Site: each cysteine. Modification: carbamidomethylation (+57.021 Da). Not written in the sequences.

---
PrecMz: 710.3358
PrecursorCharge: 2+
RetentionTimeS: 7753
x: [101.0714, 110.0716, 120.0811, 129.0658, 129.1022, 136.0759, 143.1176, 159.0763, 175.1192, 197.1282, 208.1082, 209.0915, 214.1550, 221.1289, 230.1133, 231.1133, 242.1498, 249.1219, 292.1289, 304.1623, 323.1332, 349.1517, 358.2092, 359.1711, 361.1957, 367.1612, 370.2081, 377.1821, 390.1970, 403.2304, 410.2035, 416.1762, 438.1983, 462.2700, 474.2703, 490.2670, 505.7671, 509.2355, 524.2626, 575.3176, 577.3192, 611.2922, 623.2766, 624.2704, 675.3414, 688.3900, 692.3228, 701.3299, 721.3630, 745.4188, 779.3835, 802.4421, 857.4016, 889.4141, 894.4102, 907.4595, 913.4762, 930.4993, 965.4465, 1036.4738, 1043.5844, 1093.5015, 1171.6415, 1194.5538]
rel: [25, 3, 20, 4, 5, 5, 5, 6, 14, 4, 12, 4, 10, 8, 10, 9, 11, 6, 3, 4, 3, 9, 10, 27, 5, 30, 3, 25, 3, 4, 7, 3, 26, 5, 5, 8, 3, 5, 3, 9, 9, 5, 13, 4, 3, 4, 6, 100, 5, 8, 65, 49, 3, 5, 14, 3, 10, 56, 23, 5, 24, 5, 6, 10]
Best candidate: QPTGAADPASYWR
P(correct): 99%
Runners-up: none found
Chemical formula: C63H90N18O20
Mass error: -0.6 ppm
Fragment ions: 101.0714 (a1), 129.0658 (GA internal), 136.0759 (imm Y), 159.0763 (TG internal), 175.1192 (y1), 208.1082 (b2-H2O), 209.0915 (b2-NH3), 230.1133 (TGA internal), 361.1957 (y2), 367.1612 (b4-NH3), 390.1970 (y6^2+), 438.1983 (b5-NH3), 509.2355 (b6-NH3), 524.2626 (y3), 611.2922 (y4), 623.2766 (b7-H2O), 624.2704 (b7-NH3), 701.3299 (prec-H2O^2+), 779.3835 (y6), 894.4102 (y7), 965.4465 (y8), 1036.4738 (y9), 1093.5015 (y10), 1194.5538 (y11)
Probably co-isolated: FTQIQGGLTAVER/2 at m/z 710.38, with 249.1219 (b2), 304.1623 (y2), 377.1821 (b3), 403.2304 (y3), 474.2703 (y4), 490.2670 (b4), 575.3176 (y5), 675.3414 (b6), 745.4188 (y7), 802.4421 (y8), 930.4993 (y9), 1043.5844 (y10), 1171.6415 (y11)

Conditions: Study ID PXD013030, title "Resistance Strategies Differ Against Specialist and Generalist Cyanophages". The sample: organism: Synechococcus; treatment: cyanophage infection. The peptides result from digestion with trypsin. The instrument in this experiment was Q Exactive; ions were fragmented by HCD.